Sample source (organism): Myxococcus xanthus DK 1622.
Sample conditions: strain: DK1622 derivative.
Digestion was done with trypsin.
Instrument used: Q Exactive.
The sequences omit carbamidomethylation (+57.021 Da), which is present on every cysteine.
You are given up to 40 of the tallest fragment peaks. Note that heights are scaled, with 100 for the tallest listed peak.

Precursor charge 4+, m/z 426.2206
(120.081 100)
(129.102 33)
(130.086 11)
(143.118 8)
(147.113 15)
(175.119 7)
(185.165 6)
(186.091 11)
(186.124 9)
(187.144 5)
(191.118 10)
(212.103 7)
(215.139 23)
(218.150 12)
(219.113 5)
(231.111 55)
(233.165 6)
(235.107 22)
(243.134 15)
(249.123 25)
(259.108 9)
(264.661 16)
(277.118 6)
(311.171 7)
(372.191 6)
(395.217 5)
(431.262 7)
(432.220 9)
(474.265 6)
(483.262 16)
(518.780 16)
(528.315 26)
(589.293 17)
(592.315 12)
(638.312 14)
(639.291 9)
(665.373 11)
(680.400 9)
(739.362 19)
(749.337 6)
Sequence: EFLEFADGKHPNVAK
Confidence: confident, 99%
Runners-up: -
PTMs: none
Chemical formula: C78H116N20O23
Calculated mass: 1700.8522 Da
Precursor mass error: +0.6 ppm
Share of listed intensity explained: 66%
Source protein: ATP synthase subunit alpha (atpA, Q1CWT2)
Species: Myxococcus xanthus
Residues the ladder does not order: E1-F2, L3-E4, D7-K9, N12-V13
Explained peaks:
120.08	F immonium
129.10	y1-H2O
130.09	y1-NH3
147.11	y1
186.12	int. GK
191.12	int. FA-CO
212.10	int. PN
215.14	int. LE-CO
218.15	y2
219.11	int. FA
243.13	int. LE
249.12	a2
259.11	b2-H2O
264.66	y5++
277.12	b2
311.17	int. PNV
372.19	b3-H2O
395.22	y11+++
431.26	y4
483.26	y9++
518.78	y10++
528.32	y5
592.32	y11++
665.37	y6